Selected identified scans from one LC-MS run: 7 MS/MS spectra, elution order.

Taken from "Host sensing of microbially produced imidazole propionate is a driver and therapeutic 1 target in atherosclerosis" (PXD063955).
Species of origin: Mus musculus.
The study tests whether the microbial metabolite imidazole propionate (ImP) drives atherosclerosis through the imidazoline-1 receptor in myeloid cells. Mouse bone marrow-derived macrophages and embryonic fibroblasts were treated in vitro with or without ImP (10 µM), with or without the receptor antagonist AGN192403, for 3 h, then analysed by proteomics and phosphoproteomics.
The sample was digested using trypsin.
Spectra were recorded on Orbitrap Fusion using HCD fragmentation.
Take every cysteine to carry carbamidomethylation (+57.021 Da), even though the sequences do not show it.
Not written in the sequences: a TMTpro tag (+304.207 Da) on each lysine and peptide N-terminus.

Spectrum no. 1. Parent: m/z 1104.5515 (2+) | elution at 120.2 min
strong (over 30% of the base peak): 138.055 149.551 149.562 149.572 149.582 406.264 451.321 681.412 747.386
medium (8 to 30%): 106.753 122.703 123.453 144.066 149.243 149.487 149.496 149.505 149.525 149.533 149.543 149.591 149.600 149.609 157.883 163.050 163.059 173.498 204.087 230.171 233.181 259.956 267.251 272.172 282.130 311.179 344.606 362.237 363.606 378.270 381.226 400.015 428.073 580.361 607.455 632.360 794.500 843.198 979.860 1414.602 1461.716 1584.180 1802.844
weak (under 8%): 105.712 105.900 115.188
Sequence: TPEDGGYTCEITEK - high, 99%
Cleavages seen: 7 of 13
Protein match: Microtubule-associated protein 1B (Map1b, P14873)
Residues: 1928-1941
Taxon: Mus musculus
Order not shown by the fragments: P2-E3, G5-E10
Fragment annotation: 378.270 a1, 406.264 b1, 451.321 y1, 580.361 y2, 632.360 b3, 681.412 y3, 747.386 b4, 794.500 y4, 1414.602 b10, 1461.716 y10, 1802.844 y13

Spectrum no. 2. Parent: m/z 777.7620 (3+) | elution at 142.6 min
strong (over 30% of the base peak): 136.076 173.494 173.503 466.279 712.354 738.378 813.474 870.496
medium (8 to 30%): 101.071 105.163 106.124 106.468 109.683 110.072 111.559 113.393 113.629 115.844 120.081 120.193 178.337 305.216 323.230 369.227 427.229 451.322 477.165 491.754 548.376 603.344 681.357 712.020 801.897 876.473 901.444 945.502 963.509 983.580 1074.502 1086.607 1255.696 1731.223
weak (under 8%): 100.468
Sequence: LASQGDSIGSQLGPIHPPPR - fairly high, 90%
Cleavages seen: 8 of 19
Protein match: Far upstream element-binding protein 2 (Khsrp, Q3U0V1)
Residues: 124-143
Taxon: Mus musculus
Order not shown by the fragments: L1-D6, G9-Q11, P14-H16, P18-R20
Fragment annotation: 101.071 imm. Q, 110.072 imm. H, 305.216 whole tag, 369.227 y3, 466.279 y4, 548.376 a3, 813.474 y7, 870.496 y8, 876.473 b6, 945.502 b7-H2O, 963.509 b7, 983.580 y9, 1255.696 y12

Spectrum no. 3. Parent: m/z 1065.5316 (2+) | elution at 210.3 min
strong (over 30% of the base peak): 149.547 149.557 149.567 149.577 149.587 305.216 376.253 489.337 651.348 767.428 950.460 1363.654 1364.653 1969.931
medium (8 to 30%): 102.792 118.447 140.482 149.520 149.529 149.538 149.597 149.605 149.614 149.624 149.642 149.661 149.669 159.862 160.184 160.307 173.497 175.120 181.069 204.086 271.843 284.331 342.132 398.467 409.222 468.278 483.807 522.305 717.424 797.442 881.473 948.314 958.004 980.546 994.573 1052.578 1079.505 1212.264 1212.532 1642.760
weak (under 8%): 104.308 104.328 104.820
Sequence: ALYDNVAESPDELSFR - fairly high, 90%
Cleavages seen: 11 of 15
Protein match: Breast cancer anti-estrogen resistance protein 1 (Bcar1, Q61140)
Residues: 10-25
Taxon: Mus musculus
Order not shown by the fragments: Y3-D4, S9-D11, S14-F15
Fragment annotation: 175.120 y1, 305.216 whole tag, 342.132 int. PDE, 376.253 b1, 409.222 y3, 489.337 b2, 522.305 y4, 651.348 y5, 767.428 b4, 881.473 b5, 950.460 y8, 980.546 b6, 1079.505 y9, 1363.654 y12, 1364.653 y12 13C

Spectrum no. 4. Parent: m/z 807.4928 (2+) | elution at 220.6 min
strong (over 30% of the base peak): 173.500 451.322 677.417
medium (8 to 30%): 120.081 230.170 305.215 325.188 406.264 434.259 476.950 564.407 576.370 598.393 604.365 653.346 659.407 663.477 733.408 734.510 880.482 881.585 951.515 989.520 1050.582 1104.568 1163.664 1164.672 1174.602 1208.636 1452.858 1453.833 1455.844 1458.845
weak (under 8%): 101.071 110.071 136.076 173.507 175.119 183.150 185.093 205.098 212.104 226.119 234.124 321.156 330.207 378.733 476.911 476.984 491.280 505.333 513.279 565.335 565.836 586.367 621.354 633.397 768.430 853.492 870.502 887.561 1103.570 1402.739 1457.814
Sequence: EGLEFAVIK - high, 99%
Cleavages seen: 8 of 8
Protein match: Pseudouridylate synthase 1 homolog (Pus1, Q9WU56)
Residues: 271-279
Taxon: Mus musculus
Order not shown by the fragments: none
Fragment annotation: 120.081 imm. F, 305.215 whole tag, 406.264 a1, 434.259 b1, 451.322 y1, 491.280 b2, 564.407 y2, 576.370 a3, 604.365 b3, 663.477 y3, 733.408 b4, 734.510 y4, 880.482 b5, 881.585 y5, 951.515 b6, 1050.582 b7, 1163.664 b8

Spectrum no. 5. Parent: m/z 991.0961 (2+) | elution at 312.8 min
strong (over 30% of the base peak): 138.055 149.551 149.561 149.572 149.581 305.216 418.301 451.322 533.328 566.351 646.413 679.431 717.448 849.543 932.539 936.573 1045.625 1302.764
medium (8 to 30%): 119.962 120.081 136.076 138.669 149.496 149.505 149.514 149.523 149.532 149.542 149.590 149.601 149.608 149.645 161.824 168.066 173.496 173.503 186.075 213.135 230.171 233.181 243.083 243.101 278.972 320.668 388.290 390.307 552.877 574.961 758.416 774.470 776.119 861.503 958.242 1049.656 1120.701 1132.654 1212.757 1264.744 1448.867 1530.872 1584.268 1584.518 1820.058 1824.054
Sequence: IDLAGSALSGILDK - high, 99%
Cleavages seen: 12 of 13
Protein match: SH3 domain-containing kinase-binding protein 1 (Sh3kbp1, Q8R550)
Residues: 483-496
Taxon: Mus musculus
Order not shown by the fragments: G10-I11
Fragment annotation: 305.216 whole tag, 390.307 a1, 418.301 b1, 451.322 y1, 533.328 b2, 566.351 y2, 646.413 b3, 679.431 y3, 717.448 b4, 774.470 b5, 849.543 y5, 861.503 b6, 932.539 b7, 936.573 y6, 1045.625 b8, 1049.656 y7, 1120.701 y8, 1132.654 b9, 1264.744 y10, 1302.764 b11, 1448.867 y12, 1530.872 b13

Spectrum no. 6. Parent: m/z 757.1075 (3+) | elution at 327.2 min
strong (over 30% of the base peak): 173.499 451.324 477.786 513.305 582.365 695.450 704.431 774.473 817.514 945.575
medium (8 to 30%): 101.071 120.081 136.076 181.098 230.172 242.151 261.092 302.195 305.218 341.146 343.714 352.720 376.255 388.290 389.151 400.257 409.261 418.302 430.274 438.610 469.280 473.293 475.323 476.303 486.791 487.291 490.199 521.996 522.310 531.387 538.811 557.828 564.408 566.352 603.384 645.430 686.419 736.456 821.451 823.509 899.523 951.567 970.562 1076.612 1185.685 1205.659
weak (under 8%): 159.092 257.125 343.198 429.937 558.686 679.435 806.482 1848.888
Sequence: AVQTLQMELQQIMK - fairly high, 90%
Cleavages seen: 13 of 13
Protein match: Glutamine--fructose-6-phosphate aminotransferase [isomerizing] 1 (Gfpt1, P47856)
Residues: 321-334
Taxon: Mus musculus
Order not shown by the fragments: none
Fragment annotation: 101.071 imm. Q, 305.218 whole tag, 343.198 int. QTL, 376.255 b1, 389.151 int. QME, 451.324 y1, 475.323 b2, 582.365 y2, 603.384 b3, 686.419 b4-H2O, 695.450 y3, 704.431 b4, 806.482 y4-NH3, 817.514 b5, 823.509 y4, 945.575 b6, 951.567 y5, 1076.612 b7, 1205.659 b8

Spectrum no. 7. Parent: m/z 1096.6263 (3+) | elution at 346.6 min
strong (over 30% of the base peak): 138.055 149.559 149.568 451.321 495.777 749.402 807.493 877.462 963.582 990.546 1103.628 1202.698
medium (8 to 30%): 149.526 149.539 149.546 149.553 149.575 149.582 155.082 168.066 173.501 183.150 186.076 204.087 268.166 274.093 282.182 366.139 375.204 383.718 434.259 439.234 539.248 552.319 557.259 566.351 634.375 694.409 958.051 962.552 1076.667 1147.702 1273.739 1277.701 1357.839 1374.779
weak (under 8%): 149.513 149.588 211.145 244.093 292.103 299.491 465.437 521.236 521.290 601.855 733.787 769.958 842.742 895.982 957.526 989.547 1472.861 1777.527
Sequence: ESLDQIIVATPGLSSDPIALGVLQDK - high, 99%
Cleavages seen: 19 of 25
Protein match: Ubiquitin-like protein 7 (Ubl7, Q91W67)
Residues: 138-163
Taxon: Mus musculus
Order not shown by the fragments: P11-S15, P17-I18, G21-V22
Fragment annotation: 155.082 int. PG, 183.150 int. PI-CO, 211.145 int. PI, 244.093 int. DQ, 268.166 int. PGL, 282.182 int. PIA, 434.259 b1, 451.321 y1, 521.290 b2, 557.259 int. PGLSSD, 566.351 y2, 634.375 b3, 694.409 y3, 749.402 b4, 807.493 y4, 877.462 b5, 962.552 a6, 963.582 y6, 990.546 b6, 1076.667 y7, 1103.628 b7, 1147.702 y8, 1202.698 b8, 1273.739 b9, 1357.839 y10, 1374.779 b10, 1472.861 y11